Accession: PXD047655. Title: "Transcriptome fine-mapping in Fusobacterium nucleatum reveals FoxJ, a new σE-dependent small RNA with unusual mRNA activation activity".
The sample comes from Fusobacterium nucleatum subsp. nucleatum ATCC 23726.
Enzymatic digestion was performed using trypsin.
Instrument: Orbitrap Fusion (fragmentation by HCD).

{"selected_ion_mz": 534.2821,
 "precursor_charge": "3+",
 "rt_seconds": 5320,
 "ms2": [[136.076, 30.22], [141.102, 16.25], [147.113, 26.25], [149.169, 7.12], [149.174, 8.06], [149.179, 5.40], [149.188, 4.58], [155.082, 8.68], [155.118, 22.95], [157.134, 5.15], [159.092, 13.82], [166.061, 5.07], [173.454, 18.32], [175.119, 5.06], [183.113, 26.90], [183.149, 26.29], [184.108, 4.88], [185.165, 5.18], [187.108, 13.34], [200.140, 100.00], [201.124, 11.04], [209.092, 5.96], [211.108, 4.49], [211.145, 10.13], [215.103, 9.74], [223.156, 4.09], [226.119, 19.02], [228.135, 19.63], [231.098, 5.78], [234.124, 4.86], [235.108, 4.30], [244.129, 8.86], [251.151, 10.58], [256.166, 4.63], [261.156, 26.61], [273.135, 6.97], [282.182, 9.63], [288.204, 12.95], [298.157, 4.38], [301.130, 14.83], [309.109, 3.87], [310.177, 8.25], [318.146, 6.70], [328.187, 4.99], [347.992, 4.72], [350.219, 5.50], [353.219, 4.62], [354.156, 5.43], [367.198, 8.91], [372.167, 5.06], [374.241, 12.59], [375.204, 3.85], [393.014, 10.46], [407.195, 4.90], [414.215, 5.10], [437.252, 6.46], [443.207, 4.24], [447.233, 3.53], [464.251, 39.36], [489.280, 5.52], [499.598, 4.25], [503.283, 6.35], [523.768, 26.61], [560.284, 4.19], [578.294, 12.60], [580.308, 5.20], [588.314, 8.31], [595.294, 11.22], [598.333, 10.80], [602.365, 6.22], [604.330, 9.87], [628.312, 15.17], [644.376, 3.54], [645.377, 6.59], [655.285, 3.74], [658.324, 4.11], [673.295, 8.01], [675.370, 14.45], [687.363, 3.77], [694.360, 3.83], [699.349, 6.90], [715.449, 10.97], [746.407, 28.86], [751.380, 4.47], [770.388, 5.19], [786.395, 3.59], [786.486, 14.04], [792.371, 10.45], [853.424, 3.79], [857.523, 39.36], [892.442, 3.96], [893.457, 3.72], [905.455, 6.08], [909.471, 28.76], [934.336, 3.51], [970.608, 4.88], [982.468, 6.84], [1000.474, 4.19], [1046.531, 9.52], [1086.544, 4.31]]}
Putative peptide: NIDVIHYAATELNK (confident, 99%)
Theoretical neutral mass: 1599.8257 Da
Precursor error: -0.7 ppm
Intensity explained: 37%
Cleavages seen: 11 of 13
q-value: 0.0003
Source protein: Uncharacterized protein (HMPREF0397_0703, D5RBW8)
Position in protein: 161-174
Species: Fusobacterium nucleatum
Labelled peaks: 147.113 [y1], 261.156 [y2], 374.241 [y3], 503.283 [y4], 604.330 [y5], 675.370 [y6], 746.407 [y7], 909.471 [y8], 1046.531 [y9], 523.768 [y9(2+)], 580.308 [y10(2+)], 687.363 [y12(2+)], 228.135 [b2], 244.129 [y2-17], 892.442 [y8-17], 211.108 [b2-17], 200.140 [a2], 328.187 [IDV internal], 350.219 [VIH internal], 372.167 [HYA internal], 407.195 [YAAT internal], 414.215 [IHY internal], 443.207 [HYAA internal], 136.076 [immonium Y]
Apparently also in the isolation window: AGAWKYDIVMPGYK, 3+, precursor 533.61. Ions: 310.177 [y2], 367.198 [y3], 464.251 [y4], 595.294 [y5], 694.360 [y6], 792.371 [b7], 905.455 [b8]